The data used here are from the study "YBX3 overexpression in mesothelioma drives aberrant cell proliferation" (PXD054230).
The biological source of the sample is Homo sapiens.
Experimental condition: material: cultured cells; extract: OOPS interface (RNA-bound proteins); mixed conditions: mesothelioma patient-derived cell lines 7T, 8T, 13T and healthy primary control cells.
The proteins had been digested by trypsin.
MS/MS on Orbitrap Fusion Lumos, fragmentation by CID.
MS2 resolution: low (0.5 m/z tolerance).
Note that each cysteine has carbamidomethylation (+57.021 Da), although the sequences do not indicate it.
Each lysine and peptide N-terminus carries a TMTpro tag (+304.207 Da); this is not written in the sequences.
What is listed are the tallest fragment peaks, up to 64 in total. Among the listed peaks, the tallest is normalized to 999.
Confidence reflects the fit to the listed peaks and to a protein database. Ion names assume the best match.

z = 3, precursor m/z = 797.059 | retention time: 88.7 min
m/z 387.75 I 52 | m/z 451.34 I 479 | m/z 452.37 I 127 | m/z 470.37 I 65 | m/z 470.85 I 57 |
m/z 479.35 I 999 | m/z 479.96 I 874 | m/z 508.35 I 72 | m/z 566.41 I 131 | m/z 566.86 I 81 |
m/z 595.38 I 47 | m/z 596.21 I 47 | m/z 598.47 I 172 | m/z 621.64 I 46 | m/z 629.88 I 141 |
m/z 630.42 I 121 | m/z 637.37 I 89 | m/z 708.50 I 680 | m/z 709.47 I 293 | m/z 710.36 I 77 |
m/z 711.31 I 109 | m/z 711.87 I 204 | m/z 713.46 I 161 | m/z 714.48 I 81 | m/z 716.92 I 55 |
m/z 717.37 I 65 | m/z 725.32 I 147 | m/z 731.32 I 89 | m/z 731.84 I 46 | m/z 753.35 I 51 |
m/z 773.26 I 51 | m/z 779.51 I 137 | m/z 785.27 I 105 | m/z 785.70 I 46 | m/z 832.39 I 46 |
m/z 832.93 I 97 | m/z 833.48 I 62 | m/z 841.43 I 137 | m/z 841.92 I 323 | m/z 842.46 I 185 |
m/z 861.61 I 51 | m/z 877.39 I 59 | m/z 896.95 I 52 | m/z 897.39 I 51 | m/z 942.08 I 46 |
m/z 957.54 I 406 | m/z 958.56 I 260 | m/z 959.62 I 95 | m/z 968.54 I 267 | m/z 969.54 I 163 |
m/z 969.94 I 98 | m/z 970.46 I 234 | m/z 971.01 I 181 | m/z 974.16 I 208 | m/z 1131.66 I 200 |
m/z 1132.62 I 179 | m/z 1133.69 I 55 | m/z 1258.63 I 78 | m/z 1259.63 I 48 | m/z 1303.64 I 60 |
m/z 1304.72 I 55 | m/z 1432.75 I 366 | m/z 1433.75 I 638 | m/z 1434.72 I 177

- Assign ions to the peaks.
  451.34 y(1) +K; 598.47 y(2) +F; 713.46 y(3) +D; 957.54 y(5) +PM(ox); 479.35 y(5)^2; 1258.63 y(8) +GDE; 629.88 y(8)^2; 711.31 y(9)^2 +Y; 841.43 y(11)^2 +PY; 637.37 b(4); 708.50 b(5) +A; 968.54 b(7) +PY; 1131.66 b(8) +Y; 566.41 b(8)^2; 1303.64 b(10) +GD; 1432.75 b(11) +E; 716.92 b(11)^2; 969.94 b(15)^2; 842.46 y(4)-18; 832.39 y(11)-18^2; 452.37 y(1)+i; 709.47 b(5)+i; 714.48 y(3)+i; 958.56 y(5)+i; 969.54 b(7)+i; 1132.62 b(8)+i; 1259.63 y(8)+i; 1304.72 b(10)+i

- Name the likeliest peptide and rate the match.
  AGGFAPYYGDEPM(ox)DFK, confident, 99%

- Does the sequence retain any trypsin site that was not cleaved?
  It has none.

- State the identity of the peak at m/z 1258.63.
  m/z 1258.63 corresponds to y(8), i.e. the last 8 residues (GDEPMDFK), charge 1+.